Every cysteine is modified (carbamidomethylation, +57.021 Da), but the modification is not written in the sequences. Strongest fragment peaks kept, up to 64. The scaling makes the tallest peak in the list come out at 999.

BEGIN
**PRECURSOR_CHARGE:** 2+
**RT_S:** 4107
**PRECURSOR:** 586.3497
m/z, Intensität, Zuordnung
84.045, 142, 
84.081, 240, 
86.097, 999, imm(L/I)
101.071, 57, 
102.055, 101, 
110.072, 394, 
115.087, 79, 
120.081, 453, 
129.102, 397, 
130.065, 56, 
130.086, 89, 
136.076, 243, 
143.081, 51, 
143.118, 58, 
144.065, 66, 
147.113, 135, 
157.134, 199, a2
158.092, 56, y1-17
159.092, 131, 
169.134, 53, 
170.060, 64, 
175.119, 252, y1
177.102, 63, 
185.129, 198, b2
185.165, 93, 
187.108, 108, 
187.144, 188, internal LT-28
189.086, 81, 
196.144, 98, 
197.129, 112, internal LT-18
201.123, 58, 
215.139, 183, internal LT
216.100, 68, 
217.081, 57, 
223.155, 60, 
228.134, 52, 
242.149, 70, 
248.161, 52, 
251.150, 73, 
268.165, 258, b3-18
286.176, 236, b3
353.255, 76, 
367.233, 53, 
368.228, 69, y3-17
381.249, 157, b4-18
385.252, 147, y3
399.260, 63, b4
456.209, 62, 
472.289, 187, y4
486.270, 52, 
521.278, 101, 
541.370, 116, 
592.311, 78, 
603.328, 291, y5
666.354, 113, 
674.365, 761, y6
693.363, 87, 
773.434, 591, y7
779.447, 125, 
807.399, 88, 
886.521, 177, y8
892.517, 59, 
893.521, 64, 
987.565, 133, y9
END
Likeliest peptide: ALTLVAMSPLR - almost certain
PTMs: none | Molecular formula: C52H94N14O14S | Theoretical neutral mass: 1170.6795 Da | Share of listed intensity explained: 52% | Protein: Cullin-associated NEDD8-dissociated protein 2 (Cand2, Q6ZQ73) | Protein positions: 632-642 | Measured neutral mass: 1170.685 Da | Order taken from the database: A1-L2, P9-L10
Further peaks fit a co-eluting peptide: AAFGLSEAGFNTACLTK (3+, m/z 586.62): 143.081 b2 | 147.113 y1 | 248.161 y2 | 521.278 y4 | 592.311 y5 | 693.363 y6 | 807.399 y7

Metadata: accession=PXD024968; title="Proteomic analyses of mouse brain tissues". Sample species: Mus musculus. Digestion: trypsin. Tandem mass spectra were obtained on Q Exactive HF by means of HCD fragmentation.